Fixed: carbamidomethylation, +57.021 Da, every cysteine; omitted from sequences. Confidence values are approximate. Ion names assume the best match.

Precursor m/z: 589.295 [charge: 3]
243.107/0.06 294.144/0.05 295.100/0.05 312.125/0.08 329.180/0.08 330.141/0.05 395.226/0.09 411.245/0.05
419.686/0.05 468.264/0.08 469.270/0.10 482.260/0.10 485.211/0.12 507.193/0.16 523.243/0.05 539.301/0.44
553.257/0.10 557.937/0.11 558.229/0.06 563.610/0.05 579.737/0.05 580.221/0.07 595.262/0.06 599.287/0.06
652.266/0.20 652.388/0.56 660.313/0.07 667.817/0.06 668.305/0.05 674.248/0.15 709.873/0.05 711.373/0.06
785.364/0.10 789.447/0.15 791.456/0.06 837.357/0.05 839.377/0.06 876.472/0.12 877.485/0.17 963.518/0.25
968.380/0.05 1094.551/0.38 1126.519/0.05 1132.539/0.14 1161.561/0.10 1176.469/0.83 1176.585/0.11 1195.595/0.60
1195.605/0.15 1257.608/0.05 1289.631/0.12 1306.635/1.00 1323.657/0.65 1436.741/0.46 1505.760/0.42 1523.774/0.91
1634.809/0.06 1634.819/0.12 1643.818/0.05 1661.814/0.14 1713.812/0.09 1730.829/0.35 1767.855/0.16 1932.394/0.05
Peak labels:
411.245	y3 +VHR
468.264	y4 +G
539.301	y5 +A
652.388	y6 +L
789.447	y7 +H
395.226	y7^2+
876.472	y8 +S
963.518	y9 +S
482.260	y9^2+
1094.551	y10 +M
1195.605	y11 +T
1323.657	y12 +Q
1436.741	y13 +I
1523.774	y14 +S
243.107	b2 +NQ
330.141	b3 +S
1306.635	y12-17
709.873	y13-18^2+
1505.760	y14-18
1634.809	y15-17
312.125	b3-18
785.364	b7-18
329.180	QSI internal
Leading candidate: NQSIQTMSSHLAGVHR
Posterior probability: 99%
Modifications: none; Theoretical neutral mass: 1764.8689 Da; Matched intensity: 55%; Cleavages seen: 12 of 15; Precursor neutral mass: 1764.863 Da; Order not fixed by the main ion series: N1-Q2, V14-R16

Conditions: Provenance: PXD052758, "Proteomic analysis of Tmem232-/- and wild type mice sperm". Source organism: Mus musculus. Conditions of this sample: material: sperm from caudal epididymis; time: 8 weeks old; multiplexed genotypes: Tmem232 knockout and wild type. Enzyme used for proteolysis: trypsin. Spectra from timsTOF Pro. Fragment m/z values are singly charged equivalents where a charge could be assigned, and as recorded otherwise.